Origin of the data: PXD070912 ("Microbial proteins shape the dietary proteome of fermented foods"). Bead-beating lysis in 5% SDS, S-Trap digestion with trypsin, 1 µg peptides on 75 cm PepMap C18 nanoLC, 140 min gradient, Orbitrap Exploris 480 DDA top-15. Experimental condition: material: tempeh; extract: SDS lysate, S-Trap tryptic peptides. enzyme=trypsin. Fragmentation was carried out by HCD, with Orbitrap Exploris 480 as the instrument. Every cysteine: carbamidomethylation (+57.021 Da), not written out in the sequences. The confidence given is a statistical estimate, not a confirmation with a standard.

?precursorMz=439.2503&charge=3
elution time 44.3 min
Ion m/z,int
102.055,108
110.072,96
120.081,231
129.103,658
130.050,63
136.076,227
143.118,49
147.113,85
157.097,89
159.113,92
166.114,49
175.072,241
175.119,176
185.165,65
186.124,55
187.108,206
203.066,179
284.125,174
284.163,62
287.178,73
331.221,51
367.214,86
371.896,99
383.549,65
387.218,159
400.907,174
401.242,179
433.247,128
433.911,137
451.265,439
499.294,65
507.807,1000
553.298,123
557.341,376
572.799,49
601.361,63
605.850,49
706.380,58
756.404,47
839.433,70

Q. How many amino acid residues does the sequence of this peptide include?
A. The peptide has 11 residues.

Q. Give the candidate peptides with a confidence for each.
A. DSVLKAELERR
Estimated confidence: 99%

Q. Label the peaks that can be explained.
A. [(175.119, "y1 +R"), (331.221, "y2 +R"), (166.114, "y2(2+)"), (287.178, "y4(2+) +LE"), (387.218, "y6(2+) +AE"), (451.265, "y7(2+) +K"), (507.807, "y8(2+) +L"), (557.341, "y9(2+) +V"), (371.896, "y9(3+)"), (400.907, "y10(3+) +S"), (203.066, "b2 +DS"), (756.404, "y6-NH3"), (499.294, "y8-NH3(2+)"), (284.125, "b3-H2O"), (175.072, "a2"), (433.247, "parent-H2O(3+)"), (159.113, "int. SV-CO"), (187.108, "int. SV"), (102.055, "Imm-E"), (401.242, "y10(3+)+i")]